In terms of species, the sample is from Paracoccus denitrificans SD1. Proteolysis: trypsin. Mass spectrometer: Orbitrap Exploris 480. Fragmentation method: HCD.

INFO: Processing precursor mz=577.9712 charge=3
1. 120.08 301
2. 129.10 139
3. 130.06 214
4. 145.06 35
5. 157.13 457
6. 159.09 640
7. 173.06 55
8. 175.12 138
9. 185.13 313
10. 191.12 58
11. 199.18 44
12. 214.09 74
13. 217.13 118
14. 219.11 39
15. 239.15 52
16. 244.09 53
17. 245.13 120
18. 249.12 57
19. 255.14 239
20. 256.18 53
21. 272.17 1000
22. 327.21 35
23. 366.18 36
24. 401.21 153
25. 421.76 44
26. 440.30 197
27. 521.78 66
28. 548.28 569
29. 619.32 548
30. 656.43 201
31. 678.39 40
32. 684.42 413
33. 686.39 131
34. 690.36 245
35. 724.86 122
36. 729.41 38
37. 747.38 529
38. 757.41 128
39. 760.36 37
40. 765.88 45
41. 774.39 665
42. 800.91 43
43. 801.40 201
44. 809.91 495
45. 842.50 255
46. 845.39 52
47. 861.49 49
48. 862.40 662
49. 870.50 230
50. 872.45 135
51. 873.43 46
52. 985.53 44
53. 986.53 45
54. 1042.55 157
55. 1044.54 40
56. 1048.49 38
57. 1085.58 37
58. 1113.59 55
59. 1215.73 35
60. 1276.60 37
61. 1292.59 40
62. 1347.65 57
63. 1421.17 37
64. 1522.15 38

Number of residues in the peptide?
Peptide length = 15 residues.

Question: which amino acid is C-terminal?
That is arginine (R).

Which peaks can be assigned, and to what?
- 175.12: y1 +R
- 272.17: y2 +P
- 401.21: y3 +E
- 548.28: y4 +F
- 619.32: y5 +A
- 690.36: y6 +A
- 747.38: y7 +G
- 862.40: y8 +N[Deamidated]
- 1048.49: y9 +W
- 1292.59: y11 +PF
- 724.86: y12++ +R
- 774.39: y13++ +V
- 809.91: y14++ +A
- 185.13: b2 +LA
- 440.30: b4 +VR
- 684.42: b6 +PF
- 870.50: b7 +W
- 985.53: b8 +N[Deamidated]
- 1042.55: b9 +G
- 521.78: b9++
- 1113.59: b10 +A
- 255.14: y2-NH3
- 845.39: y8-NH3
- 765.88: y13-NH3++
- 800.91: y14-H2O++
- 801.40: y14-NH3++
- 157.13: a2
- 656.43: a6
- 842.50: a7
- 145.06: int. N[Deamidated]G-CO
- 173.06: int. N[Deamidated]G
- 191.12: int. AF-CO
- 217.13: int. PF-CO
- 219.11: int. AF
- 244.09: int. N[Deamidated]GA
- 245.13: int. PF
- 256.18: int. VR
- 327.21: int. AVR
- 120.08: imm F
- 159.09: imm W
- 986.53: b8 13C

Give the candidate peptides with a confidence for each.
#1 LAVRPFWN[Deamidated]GAAFEPR (confidence 99%)

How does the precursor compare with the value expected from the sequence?
The theoretical m/z is 577.9704, which gives an error of +1.4 ppm.